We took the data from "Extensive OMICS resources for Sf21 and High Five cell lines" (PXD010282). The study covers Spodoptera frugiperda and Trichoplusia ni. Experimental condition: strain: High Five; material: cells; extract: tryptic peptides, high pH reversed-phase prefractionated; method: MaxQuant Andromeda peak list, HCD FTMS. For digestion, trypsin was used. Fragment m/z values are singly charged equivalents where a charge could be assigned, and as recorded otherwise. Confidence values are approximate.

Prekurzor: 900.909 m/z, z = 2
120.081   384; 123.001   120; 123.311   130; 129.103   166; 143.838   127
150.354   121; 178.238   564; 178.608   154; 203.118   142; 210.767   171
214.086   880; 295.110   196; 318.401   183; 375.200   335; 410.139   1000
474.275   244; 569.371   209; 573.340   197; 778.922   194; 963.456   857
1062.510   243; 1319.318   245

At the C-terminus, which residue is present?
K (lysine).

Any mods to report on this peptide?
Yes. Reportable: oxidation on M2 and carbamidomethylation on C9.

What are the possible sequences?
FM[Oxidation]DLDTVTC[Carbamidomethyl]EVVNNK, high

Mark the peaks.
mz,ion
375.20,y3
474.28,y4
573.34,y5
963.46,y8
1062.51,y9
295.11,b2
410.14,b3
129.10,y1-H2O
120.08,imm(F)

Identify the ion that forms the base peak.
m/z 410.139 corresponds to b3, i.e. the first 3 residues (FMD), charge 1+.

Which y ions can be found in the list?
y3, y4, y5, y8 and y9.

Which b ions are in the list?
b2 and b3.

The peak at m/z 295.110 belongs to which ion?
Peak at m/z 295.110, assigned b2: the first 2 residues (FM), charge 1+.